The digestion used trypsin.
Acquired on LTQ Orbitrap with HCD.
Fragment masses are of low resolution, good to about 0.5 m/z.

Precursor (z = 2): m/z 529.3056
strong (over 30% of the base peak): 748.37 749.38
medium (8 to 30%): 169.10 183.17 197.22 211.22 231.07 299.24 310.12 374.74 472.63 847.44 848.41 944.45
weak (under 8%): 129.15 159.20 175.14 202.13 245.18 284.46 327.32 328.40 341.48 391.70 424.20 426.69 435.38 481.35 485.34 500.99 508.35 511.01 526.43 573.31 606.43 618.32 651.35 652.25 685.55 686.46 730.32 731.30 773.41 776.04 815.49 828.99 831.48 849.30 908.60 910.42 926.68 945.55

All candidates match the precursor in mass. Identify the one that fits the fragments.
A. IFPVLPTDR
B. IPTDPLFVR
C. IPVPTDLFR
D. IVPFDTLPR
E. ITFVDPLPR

C
b and y ion matches: 3 for A, 6 for B, 12 for C, 6 for D and 4 for E.

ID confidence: 99%
Interpreted peaks: 175.14 y1 | 435.38 y3 | 651.35 y5 | 748.37 y6 | 374.74 y6²⁺ | 847.44 y7 | 424.20 y7²⁺ | 944.45 y8 | 472.63 y8²⁺ | 211.22 b2 | 310.12 b3 | 508.35 b5 | 730.32 y6-H2O | 731.30 y6-NH3 | 183.17 a2 | 652.25 y5 isotope | 749.38 y6 isotope | 848.41 y7 isotope | 945.55 y8 isotope